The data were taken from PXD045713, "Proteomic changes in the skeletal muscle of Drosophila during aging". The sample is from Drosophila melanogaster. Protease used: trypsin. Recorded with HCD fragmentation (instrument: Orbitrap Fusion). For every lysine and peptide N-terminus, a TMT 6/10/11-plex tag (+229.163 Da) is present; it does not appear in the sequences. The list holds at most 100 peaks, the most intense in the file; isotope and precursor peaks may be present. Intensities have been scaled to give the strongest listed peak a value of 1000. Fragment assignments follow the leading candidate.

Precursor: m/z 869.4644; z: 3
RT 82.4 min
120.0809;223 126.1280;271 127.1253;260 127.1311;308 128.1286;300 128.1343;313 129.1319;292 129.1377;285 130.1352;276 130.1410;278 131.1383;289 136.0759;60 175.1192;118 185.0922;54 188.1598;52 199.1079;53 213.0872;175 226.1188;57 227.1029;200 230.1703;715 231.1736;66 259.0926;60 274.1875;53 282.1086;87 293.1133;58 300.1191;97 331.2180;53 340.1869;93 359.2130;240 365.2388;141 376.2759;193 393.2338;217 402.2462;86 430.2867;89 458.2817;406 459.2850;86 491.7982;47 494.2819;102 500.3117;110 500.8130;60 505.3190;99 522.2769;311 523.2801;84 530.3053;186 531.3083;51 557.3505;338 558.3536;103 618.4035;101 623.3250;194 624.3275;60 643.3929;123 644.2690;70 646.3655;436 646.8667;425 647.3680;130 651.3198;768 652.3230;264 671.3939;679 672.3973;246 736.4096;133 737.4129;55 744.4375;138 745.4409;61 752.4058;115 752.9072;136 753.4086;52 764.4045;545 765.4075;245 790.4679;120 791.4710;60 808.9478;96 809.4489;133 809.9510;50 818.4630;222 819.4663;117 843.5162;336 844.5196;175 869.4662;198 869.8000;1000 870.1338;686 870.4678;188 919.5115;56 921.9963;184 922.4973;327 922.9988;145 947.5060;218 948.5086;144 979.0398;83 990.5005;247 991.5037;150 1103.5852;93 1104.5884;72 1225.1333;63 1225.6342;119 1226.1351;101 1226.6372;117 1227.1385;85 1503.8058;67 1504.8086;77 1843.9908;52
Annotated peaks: 376.2759 [y1 +K] | 505.3190 [y2 +E] | 618.4035 [y3 +L] | 843.5162 [y5 +PQ] | 500.3117 [y6²⁺ +R] | 646.3655 [y8²⁺ +YE] | 1503.8058 [y10 +PD] | 752.4058 [y10²⁺] | 808.9478 [y11²⁺ +I] | 921.9963 [y13²⁺ +PE] | 393.2338 [b1 +Y] | 522.2769 [b2 +E] | 651.3198 [b3 +E] | 764.4045 [b4 +L] | 990.5005 [b6 +PE] | 1103.5852 [b7 +I] | 491.7982 [y6-NH3²⁺] | 365.2388 [a1] | 494.2819 [a2] | 623.3250 [a3] | 736.4096 [a4] | 869.4662 [prec³⁺] | 340.1869 [internal ELP] | 136.0759 [Imm-Y] | 230.1703 [intact tag] | 126.1280 [reporter ion] | 127.1253 [reporter ion] | 127.1311 [reporter ion] | 128.1286 [reporter ion] | 128.1343 [reporter ion] | 129.1319 [reporter ion] | 129.1377 [reporter ion] | 130.1352 [reporter ion] | 130.1410 [reporter ion] | 131.1383 [reporter ion] | 231.1736 [intact tag 13C] | 500.8130 [y6²⁺ 13C] | 523.2801 [b2 13C] | 624.3275 [a3 13C] | 646.8667 [y8²⁺ 13C] | 647.3680 [y8²⁺ 13C2] | 652.3230 [b3 13C] | 737.4129 [a4 13C] | 752.9072 [y10²⁺ 13C] | 753.4086 [y10²⁺ 13C2] | 765.4075 [b4 13C] | 809.4489 [y11²⁺ 13C] | 809.9510 [y11²⁺ 13C2] | 844.5196 [y5 13C] | 922.4973 [y13²⁺ 13C] | 922.9988 [y13²⁺ 13C2] | 991.5037 [b6 13C] | 1104.5884 [b7 13C] | 1504.8086 [y10 13C]
Interpretation: YEELPEIPDYERPQLEK (confidence 99%)
Formula: C113[13C]8H186N24[15N]2O37
Calculated monoisotopic mass: 2605.3681 Da
Bond coverage: 12 of 16
Measured neutral mass: 2605.371 Da